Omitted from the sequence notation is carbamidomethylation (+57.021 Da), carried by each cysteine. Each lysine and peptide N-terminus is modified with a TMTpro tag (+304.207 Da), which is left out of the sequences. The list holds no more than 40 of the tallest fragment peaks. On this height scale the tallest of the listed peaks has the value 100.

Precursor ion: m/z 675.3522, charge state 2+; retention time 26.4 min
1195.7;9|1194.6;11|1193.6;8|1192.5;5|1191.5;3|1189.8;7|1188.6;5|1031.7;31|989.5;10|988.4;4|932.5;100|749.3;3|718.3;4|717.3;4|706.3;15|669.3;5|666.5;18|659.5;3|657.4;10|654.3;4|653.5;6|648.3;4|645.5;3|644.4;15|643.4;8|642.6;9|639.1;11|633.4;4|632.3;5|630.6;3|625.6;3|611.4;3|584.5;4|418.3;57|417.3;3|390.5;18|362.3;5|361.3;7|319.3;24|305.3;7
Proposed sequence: IPEGGTGDSGR
Probability correct: 90%
Calculated mass: 1348.6907 Da
Backbone bonds with an ion: 3 of 10
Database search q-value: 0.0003
Protein: Kinesin-like protein KIF16B (KIF16B, Q96L93)
Position in protein: 40-50
Organism: Homo sapiens
Measured neutral mass: 1348.690 Da
Stretches of unproven order: P2-E3, G4-D8, S9-R11
Assignments: 319.3 = y3 | 390.5 = a1 | 417.3 = y4-NH3 | 418.3 = b1 | 632.3 = y7-NH3 | 644.4 = b3 | 645.5 = b3 M+1 | 666.5 = precursor-H2O++ | 706.3 = y8 | 932.5 = y10 | 1031.7 = b8

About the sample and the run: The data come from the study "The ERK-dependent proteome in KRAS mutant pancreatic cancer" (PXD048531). Material from Homo sapiens was analysed. Experimental condition: material: cultured cells; health: pancreatic ductal adenocarcinoma (KRAS mutant); extract: total peptides (global proteome); multiplexed conditions: SCH772984 1 uM vs vehicle (DMSO), 1 h and 24 h; fraction: 8. Digestion enzyme: trypsin. Precursors were fragmented using CID; instrument: Orbitrap Fusion Lumos. MS2 resolution: low (0.5 m/z tolerance).